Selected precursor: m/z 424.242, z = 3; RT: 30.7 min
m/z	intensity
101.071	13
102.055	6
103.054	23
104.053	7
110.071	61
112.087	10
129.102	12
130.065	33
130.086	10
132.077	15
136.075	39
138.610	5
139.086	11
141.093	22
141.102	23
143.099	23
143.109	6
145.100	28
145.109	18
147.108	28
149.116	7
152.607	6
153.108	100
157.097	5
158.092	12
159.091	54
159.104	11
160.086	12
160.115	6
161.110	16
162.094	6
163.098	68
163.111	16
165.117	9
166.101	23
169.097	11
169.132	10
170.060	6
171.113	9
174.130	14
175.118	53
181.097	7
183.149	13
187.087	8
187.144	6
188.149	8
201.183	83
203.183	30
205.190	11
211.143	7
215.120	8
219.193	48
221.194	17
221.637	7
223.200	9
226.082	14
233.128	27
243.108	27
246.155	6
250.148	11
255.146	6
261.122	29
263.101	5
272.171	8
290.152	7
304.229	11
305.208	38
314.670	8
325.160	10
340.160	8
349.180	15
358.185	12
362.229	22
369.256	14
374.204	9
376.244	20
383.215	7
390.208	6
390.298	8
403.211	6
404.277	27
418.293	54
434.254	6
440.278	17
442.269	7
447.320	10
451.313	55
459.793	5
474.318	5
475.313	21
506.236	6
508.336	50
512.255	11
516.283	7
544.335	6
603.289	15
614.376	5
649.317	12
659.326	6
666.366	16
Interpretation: NQPYLFGK[+304.2054]
Confidence: 30%
Alternative assignments: anything else (prob. 70%)
Precursor neutral mass: 1269.704 Da
What each peak is: 451.313 (y_1), 508.336 (y_2), 243.108 (b_2), 340.160 (b_3), 246.155 (y_2-17(2+)), 376.244 (y_4-17(2+)), 226.082 (b_2-17), 101.071 (immonium Q), 136.075 (immonium Y)

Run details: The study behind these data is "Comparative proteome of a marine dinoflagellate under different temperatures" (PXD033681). The biological source of the sample is Prorocentrum donghaiense. Conditions of this sample: material: cells; medium: K medium in filtered seawater (30 psu); itraq mix: 19, 22, 25 and 28 °C, two biological replicates each. The peptides come from proteins digested with trypsin. Data were collected with HCD fragmentation on Q Exactive.